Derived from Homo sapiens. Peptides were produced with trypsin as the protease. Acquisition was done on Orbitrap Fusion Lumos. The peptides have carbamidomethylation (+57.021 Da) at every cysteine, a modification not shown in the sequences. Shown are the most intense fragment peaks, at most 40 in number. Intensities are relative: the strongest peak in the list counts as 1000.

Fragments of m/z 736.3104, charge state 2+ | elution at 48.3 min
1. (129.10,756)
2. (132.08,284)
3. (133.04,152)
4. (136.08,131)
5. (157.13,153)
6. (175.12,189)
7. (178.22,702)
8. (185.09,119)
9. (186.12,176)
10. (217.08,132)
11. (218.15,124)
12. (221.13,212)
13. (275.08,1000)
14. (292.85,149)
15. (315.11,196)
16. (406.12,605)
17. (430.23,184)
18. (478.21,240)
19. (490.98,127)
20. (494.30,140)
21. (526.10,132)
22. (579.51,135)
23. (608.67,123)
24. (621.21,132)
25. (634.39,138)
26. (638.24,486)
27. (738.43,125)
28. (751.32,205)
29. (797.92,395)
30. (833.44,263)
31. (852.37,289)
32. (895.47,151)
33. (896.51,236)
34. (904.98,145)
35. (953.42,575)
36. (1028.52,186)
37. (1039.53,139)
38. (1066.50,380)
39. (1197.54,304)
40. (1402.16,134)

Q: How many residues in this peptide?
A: The peptide is 12 residues long.

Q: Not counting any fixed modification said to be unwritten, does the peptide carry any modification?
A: Nope.

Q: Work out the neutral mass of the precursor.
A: With 1.00728 as the proton mass, (m/z − 1.00728) × 2 = 1470.606 Da.

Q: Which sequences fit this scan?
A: NCMLTTICCGKN - 99%

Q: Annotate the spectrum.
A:
m/z 133.04: immonium C(cam)
m/z 186.12: int(GK)
m/z 275.08: b2
m/z 406.12: b3
m/z 478.21: y4
m/z 621.21: y5-NH3
m/z 638.24: y5
m/z 751.32: y6
m/z 852.37: y7
m/z 953.42: y8
m/z 1066.50: y9
m/z 1197.54: y10

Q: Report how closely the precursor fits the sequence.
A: The error is -1.7 ppm relative to the theoretical m/z of 736.3117.

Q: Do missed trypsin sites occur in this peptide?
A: n = 1; after K11.

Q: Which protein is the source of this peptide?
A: Rhodopsin (RHO, P08100), residues 315 to 326.